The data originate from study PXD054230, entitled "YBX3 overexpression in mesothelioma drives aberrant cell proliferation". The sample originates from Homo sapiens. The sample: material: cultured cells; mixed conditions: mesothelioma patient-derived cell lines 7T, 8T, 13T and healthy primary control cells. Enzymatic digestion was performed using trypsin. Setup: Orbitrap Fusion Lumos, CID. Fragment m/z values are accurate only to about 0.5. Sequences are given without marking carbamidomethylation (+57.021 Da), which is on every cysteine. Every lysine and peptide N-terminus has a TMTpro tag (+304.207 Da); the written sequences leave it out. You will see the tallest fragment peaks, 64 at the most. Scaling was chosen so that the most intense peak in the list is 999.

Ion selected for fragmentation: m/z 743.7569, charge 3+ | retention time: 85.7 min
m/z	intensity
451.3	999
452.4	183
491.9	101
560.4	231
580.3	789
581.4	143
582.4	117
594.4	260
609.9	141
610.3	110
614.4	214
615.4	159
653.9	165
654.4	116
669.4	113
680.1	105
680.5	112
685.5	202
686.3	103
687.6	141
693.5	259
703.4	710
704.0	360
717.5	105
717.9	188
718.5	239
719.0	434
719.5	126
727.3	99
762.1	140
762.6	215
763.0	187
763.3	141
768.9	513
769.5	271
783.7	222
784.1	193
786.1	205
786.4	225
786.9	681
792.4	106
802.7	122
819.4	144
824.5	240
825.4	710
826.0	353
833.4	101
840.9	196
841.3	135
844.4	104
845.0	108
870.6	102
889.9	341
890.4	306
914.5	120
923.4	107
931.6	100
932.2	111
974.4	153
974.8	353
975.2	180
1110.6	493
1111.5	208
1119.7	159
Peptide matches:
1. AAFPQYQPVVMLEK: 99%
Molecular formula: C92[13C]14H167N19[15N]4O26S; Calculated monoisotopic mass: 2228.2524 Da; Explained intensity: 43%; Bonds covered: 8 of 13; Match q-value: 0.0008; From protein: Cell surface hyaluronidase CEMIP2 (CEMIP2, Q9UHN6); Protein's organism: Homo sapiens; Measured neutral mass: 2228.249 Da; Order taken from the database: A1-F3, P4-Q5, Y6-Q7, P8-V9
What each peak is: 451.3 (y1); 452.4 (y1 13C); 560.4 (y7^2); 580.3 (y2); 581.4 (y2 13C); 594.4 (b3); 653.9 (b9^2); 693.5 (y3); 703.4 (b10^2); 768.9 (b11^2); 819.4 (b5); 824.5 (y4); 825.4 (b12^2); 889.9 (b13^2); 1110.6 (b7); 1111.5 (b7 13C); 1119.7 (y7)